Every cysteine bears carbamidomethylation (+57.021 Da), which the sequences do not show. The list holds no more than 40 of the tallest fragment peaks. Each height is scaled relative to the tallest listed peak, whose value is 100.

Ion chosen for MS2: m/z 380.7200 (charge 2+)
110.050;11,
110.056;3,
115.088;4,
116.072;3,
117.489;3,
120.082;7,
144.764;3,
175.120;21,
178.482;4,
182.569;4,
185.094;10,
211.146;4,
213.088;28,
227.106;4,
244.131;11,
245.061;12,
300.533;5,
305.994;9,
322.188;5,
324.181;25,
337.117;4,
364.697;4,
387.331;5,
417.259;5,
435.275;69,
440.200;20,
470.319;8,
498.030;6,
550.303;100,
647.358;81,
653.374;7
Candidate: IPDLFR
Chance of being right: 80%
Runners-up: IPDIFR (confidence 5%)
Mass alone cannot separate the I and L versions.
Observed mass: 759.425 Da
Ions assigned for the leading candidate:
110.050;11 "?",
110.056;3 "?",
115.088;4 "?",
116.072;3 "?",
117.489;3 "?",
120.082;7 "imm F",
144.764;3 "?",
175.120;21 "y1",
178.482;4 "?",
182.569;4 "?",
185.094;10 "internal PD-CO",
211.146;4 "b2",
213.088;28 "internal PD",
227.106;4 "?",
244.131;11 "?",
245.061;12 "?",
300.533;5 "?",
305.994;9 "?",
322.188;5 "y2",
324.181;25 "y5²⁺",
337.117;4 "?",
364.697;4 "?",
387.331;5 "?",
417.259;5 "?",
435.275;69 "y3",
440.200;20 "?",
470.319;8 "?",
498.030;6 "?",
550.303;100 "y4",
647.358;81 "y5",
653.374;7 "?"

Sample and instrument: Organism(s): Homo sapiens. Digestion protease: trypsin. Fragmentation type: HCD.